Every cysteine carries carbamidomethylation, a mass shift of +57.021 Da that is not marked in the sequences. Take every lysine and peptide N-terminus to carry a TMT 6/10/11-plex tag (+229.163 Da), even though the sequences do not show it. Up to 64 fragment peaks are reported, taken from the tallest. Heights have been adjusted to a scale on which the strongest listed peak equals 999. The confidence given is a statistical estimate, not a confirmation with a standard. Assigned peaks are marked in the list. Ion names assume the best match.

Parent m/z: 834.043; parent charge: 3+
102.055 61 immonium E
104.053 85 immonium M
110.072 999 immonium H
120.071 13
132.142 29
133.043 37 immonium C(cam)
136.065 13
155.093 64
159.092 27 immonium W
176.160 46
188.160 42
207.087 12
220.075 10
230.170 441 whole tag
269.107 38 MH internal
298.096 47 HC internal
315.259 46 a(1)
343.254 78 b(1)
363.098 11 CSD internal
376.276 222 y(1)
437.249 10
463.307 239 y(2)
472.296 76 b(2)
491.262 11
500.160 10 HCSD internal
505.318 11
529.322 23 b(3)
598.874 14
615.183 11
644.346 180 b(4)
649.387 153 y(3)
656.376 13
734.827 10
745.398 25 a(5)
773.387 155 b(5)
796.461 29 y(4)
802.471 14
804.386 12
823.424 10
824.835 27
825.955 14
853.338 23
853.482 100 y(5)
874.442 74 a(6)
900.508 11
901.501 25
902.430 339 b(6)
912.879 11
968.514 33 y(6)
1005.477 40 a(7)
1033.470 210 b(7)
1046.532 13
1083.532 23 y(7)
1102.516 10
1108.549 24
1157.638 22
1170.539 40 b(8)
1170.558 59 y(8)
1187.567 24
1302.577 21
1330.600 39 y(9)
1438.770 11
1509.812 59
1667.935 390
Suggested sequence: IEGDEEMHCSDDGFWSK
Assignment confidence: very high
Not ruled out: none
PTMs: only the fixed ones | Formula: C101[13C]8H160N24[15N]2O37S2 | Calculated mass: 2499.1088 Da | Bonds covered: 16 of 16 | Protein: Complement factor H (CFH, P08603) | Protein's organism: Homo sapiens

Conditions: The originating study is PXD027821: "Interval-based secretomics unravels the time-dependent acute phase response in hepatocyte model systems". The sample originates from Homo sapiens. Sample details: material: secretome (cell culture supernatant). Digested with trypsin. Acquired on Q Exactive.